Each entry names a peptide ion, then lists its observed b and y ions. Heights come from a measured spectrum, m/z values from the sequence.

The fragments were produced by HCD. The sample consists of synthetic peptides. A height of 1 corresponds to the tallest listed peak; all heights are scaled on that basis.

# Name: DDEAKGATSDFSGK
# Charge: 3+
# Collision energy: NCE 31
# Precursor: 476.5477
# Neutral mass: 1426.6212
Mass|I(rel)|label
147.113|0.62|y1
204.134|0.50|y2
231.061|0.81|b2
291.166|0.78|y3
360.104|0.17|b3
438.235|1.00|y4
499.251|0.57|y10++
534.770|0.35|y11++
553.262|0.82|y5
599.291|0.36|y12++
616.257|0.08|b6
640.294|0.93|y6
656.804|0.25|y13++
687.294|0.24|b7
741.341|0.48|y7
812.378|0.18|y8
869.400|0.79|y9
END

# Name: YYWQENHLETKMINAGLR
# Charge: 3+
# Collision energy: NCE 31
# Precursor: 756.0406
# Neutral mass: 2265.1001
Mass|I(rel)|label
175.119|0.15|y1
327.134|0.31|b2
345.224|0.04|y3
416.262|0.14|y4
451.766|0.08|y8++
502.289|0.07|y9++
513.213|0.03|b3
530.305|0.36|y5
623.353|0.10|y11++
632.275|0.03|b9++
643.389|0.37|y6
691.882|0.12|y12++
748.904|0.19|y13++
774.429|0.55|y7
813.425|0.34|y14++
877.454|0.39|y15++
902.524|0.13|y8
970.494|1.00|y16++
1003.572|0.24|y9
1052.026|0.19|y17++
1132.614|0.31|y10
1245.698|0.16|y11
1263.543|0.03|b9
END

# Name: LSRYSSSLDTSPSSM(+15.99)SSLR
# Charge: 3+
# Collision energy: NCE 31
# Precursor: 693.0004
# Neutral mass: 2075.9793
Mass|I(rel)|label
175.119|0.04|y1
201.123|0.04|b2
348.671|0.02|y6++
357.224|0.03|b3
375.235|0.02|y3
391.196|0.02|b7++
440.713|0.81|y8++
447.738|0.03|b8++
462.267|0.06|y4
505.251|0.15|b9++
520.288|0.02|b4
555.775|0.18|b10++
599.291|0.04|b11++
607.320|0.05|b5
609.302|0.04|y5
694.352|0.08|b6
696.334|0.13|y6
781.384|0.25|b7
783.367|0.19|y7
880.419|1.00|y8
894.468|0.19|b8
967.451|0.13|y9
1009.495|0.26|b9
1068.499|0.06|y10
1110.543|0.08|b10
1183.526|0.03|y11
1197.575|0.20|b11
END

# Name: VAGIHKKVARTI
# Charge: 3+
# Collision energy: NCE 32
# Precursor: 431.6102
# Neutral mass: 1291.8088
Mass|I(rel)|label
132.102|0.01|y1
171.113|0.09|b2
228.134|0.02|b3
233.150|0.01|y2
344.229|0.01|y6++
389.251|0.02|y3
408.277|0.05|y7++
460.288|0.12|y4
476.806|0.43|y8++
533.348|0.06|y9++
559.356|0.22|y5
561.859|0.42|y10++
597.378|1.00|y11++
687.451|0.55|y6
734.467|0.02|b7
815.546|0.35|y7
952.605|0.05|y8
END

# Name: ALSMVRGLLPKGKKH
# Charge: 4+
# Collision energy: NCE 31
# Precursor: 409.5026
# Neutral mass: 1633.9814
Mass|I(rel)|label
156.077|0.68|y1
185.128|0.14|b2
235.148|0.01|y4++
272.160|0.01|b3
284.172|0.04|y2
299.195|0.01|y5++
347.722|0.34|y6++
378.580|0.01|y10+++
404.264|0.02|y7++
411.603|0.02|y11+++
412.267|0.02|y3
451.280|0.01|b13+++
455.283|0.06|y12+++
469.288|0.16|y4
471.284|0.01|b9++
484.294|1.00|y13+++
489.316|0.01|y9++
521.989|0.19|y14+++
567.367|0.01|y10++
597.383|0.09|y5
616.901|0.04|y11++
676.416|0.01|b13++
682.421|0.02|y12++
694.436|0.18|y6
725.937|0.04|y13++
END

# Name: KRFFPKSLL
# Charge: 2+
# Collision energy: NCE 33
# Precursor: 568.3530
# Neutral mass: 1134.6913
Mass|I(rel)|label
132.102|0.12|y1
245.186|0.27|y2
285.203|0.04|b2
338.700|0.17|b5++
402.748|0.71|b6++
432.272|0.07|b3
446.264|0.82|b7++
460.313|0.05|y4
502.806|1.00|b8++
557.366|0.13|y5
579.340|0.57|b4
676.393|0.19|b5
804.488|0.97|b6
891.520|0.19|b7
1004.604|0.05|b8
END

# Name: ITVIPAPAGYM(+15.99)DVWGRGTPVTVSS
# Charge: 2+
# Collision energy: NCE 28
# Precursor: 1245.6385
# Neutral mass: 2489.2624
Mass|I(rel)|label
193.082|0.07|y2
215.139|0.28|b2
314.207|0.97|b3
393.198|0.06|y4
427.292|0.35|b4
524.344|0.06|b5
589.319|0.41|y6
595.381|0.07|b6
690.367|0.02|y7
754.364|0.02|y14++
763.471|0.02|b8
864.406|0.02|y16++
903.489|0.04|y9
948.451|0.56|y18++
960.511|0.25|y10
1032.496|1.00|y20++
1089.038|0.17|y21++
1146.590|0.21|y11
1245.659|0.62|y12
1344.687|0.02|b13
1360.686|0.08|y13
1507.721|0.06|y14
1670.784|0.04|y15
1727.806|0.09|y16
1798.843|0.02|y17
1895.896|0.23|y18
1901.958|0.04|b18
1966.933|0.04|y19
END

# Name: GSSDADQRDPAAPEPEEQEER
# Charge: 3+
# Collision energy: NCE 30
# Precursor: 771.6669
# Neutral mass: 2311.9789
Mass|I(rel)|label
145.061|0.04|b2
175.119|0.16|y1
304.162|0.10|y2
347.120|0.03|b4
458.704|0.58|y7++
550.734|0.09|b11++
561.263|0.07|y4
571.752|0.39|y9++
607.270|0.06|y10++
690.305|0.12|y5
691.315|0.06|y12++
817.344|0.04|b8
819.348|0.08|y6
890.908|0.06|y15++
916.401|1.00|y7
932.370|0.10|b9
983.940|0.04|y17++
1041.454|0.06|y18++
1045.443|0.08|y8
1100.460|0.12|b11
1142.496|0.61|y9
1171.497|0.53|b12
1213.533|0.06|y10
1397.593|0.07|b14
END

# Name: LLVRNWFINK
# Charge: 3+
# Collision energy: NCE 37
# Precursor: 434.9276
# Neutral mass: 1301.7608
Mass|I(rel)|label
147.113|0.54|y1
227.175|0.18|b2
261.156|1.00|y2
261.158|1.00|y4++
354.197|0.02|y5++
374.240|0.21|y3
482.345|0.07|b4
489.269|0.02|y7++
521.308|0.12|y4
538.804|0.10|y8++
595.346|0.06|y9++
596.388|0.10|b5
707.388|0.02|y5
782.467|0.05|b6
821.430|0.02|y6
929.536|0.16|b7
977.532|0.02|y7
END

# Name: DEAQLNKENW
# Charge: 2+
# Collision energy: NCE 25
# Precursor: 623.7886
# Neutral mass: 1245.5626
Mass|I(rel)|label
205.097|0.51|y1
245.077|1.00|b2
316.114|0.41|b3
319.140|0.25|y2
400.201|0.02|b7++
444.173|0.37|b4
448.183|0.03|y3
464.722|0.03|b8++
466.235|0.07|y7++
501.754|0.16|y8++
521.744|0.05|b9++
557.257|0.23|b5
576.278|0.16|y4
671.299|0.05|b6
690.321|0.64|y5
799.394|0.09|b7
803.405|0.82|y6
928.437|0.39|b8
931.463|0.30|y7
1002.500|0.31|y8
1042.480|0.63|b9
END